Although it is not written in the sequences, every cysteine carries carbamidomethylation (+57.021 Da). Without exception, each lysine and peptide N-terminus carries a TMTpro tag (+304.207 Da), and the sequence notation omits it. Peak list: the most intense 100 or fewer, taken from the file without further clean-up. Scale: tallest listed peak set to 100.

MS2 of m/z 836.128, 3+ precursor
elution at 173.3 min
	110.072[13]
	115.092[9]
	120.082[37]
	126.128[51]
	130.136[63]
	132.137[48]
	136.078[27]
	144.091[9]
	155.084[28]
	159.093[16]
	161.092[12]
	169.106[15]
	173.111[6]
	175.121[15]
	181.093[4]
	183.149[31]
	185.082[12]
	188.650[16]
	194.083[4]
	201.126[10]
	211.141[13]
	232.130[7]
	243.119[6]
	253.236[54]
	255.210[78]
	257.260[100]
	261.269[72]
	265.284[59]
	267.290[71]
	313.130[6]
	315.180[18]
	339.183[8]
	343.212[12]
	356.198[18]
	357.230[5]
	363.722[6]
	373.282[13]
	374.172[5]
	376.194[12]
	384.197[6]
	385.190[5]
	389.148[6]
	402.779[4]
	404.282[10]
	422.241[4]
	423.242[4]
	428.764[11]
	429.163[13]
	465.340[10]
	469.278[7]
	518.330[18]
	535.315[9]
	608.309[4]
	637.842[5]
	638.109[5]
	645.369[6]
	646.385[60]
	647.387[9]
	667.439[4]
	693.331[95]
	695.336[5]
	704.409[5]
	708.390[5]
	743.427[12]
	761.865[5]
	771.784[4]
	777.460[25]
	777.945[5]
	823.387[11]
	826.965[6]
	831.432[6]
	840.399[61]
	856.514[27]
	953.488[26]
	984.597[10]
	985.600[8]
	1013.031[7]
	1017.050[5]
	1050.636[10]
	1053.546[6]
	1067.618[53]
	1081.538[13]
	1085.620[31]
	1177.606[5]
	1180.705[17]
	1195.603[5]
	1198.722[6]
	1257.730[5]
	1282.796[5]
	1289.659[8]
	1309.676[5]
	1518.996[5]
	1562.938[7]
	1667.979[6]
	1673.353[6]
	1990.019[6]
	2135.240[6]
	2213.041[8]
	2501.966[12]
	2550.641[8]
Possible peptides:
  VNQPLQTILNQLFPGYGSGR: 0.99
Formula: C107[13C]7H181N29[15N]2O32
Theoretical neutral mass: 2505.3664 Da
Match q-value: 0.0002
Measured neutral mass: 2505.362 Da
Order not fixed by the main ion series: P14-Y16, G17-G19
Fragment assignments:
y7+ 693.331
reporter 130.136
y8+ 840.399
b3+ 646.385
b7-H2O+ 1067.618
reporter 126.128
reporter 132.137
immonium F 120.082
b7+ 1085.620
immonium Y 136.078
b5+ 856.514
y9+ 953.488
b2+ 518.330
b8-H2O+ 1180.705
y1+ 175.121
y10+ 1081.538
b4+ 743.427
y4+ 376.194
y8-NH3+ 823.387
b1+ 404.282
b6+ 984.597
b3+ iso1 647.387
b6+ iso1 985.600
internal-ILNQ 469.278
b8+ 1198.722
y11+ 1195.603

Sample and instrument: Taxon: Cricetulus griseus. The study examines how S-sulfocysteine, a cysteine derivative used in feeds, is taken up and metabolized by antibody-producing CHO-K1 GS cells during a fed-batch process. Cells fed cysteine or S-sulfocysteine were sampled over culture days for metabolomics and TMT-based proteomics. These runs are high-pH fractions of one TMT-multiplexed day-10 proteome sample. Experimental condition: run type: fraction series; strain: CHO-K1 GS; material: cells; extract: tryptic peptides, high pH reversed-phase fraction; fraction: fraction 4. For digestion, trypsin was used. The mass spectrometer used for acquisition was timsTOF Pro.